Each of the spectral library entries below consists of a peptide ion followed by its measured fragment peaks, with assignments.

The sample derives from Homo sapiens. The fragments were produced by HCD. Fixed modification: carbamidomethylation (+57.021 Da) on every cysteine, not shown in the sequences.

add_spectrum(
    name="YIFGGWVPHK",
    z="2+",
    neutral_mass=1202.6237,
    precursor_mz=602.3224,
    moz=[249.1605, 381.2257, 136.0763, 235.1197, 927.4882, 780.4180, 363.2152, 277.1556, 120.0816, 284.1724, 266.1621, 253.1299, 781.4022, 420.2045, 723.3963, 480.2928, 659.3891, 147.1131, 159.0923, 110.0714, 413.1312, 448.1990, 294.1553, 130.0866, 301.1303, 464.2494, 166.0617, 136.0865, 129.1030, 204.1391, 547.2670, 519.2703, 560.3258, 909.4739, 614.3311, 400.1996, 205.0983, 207.1255, 729.4002, 119.0499, 217.1334, 183.0775, 446.2791, 458.6035, 245.1314, 155.0822, 390.7117, 156.0771, 312.1447, 340.1388, 302.1299, 217.1117, 334.0113, 331.2067, 260.1979, 298.1021, 211.1915],
    RelativeIntensity=[100.0, 72.0, 65.7, 42.3, 34.7, 18.7, 17.1, 16.4, 16.4, 9.9, 8.3, 7.6, 6.6, 6.1, 6.0, 5.6, 5.6, 4.8, 4.7, 4.7, 4.6, 4.5, 2.7, 2.7, 2.7, 2.7, 2.7, 2.7, 2.5, 2.5, 2.5, 2.1, 2.0, 1.9, 1.9, 1.8, 1.8, 1.7, 1.5, 1.5, 1.5, 1.5, 1.4, 1.4, 1.4, 1.4, 1.3, 1.3, 1.2, 1.2, 1.1, 1.1, 1.1, 1.1, 1.1, 1.1, 1.0],
    assignment=["a2", "y3", "imm(Y)", "PH internal", "y8", "y7", "y3-H2O", "b2", "imm(F)", "y2", "y2-H2O", "", "", "", "y6", "y4", "", "y1", "imm(W)", "imm(H)", "", "FGGW internal", "", "y1-NH3", "GGW internal", "y8^2+", "", "", "y1-H2O", "", "", "", "", "", "", "GGWV internal", "FG internal", "PH-CO internal", "", "", "", "", "", "", "", "", "y7^2+", "", "", "", "", "", "", "", "", "", ""]
)
ID confidence: 0.99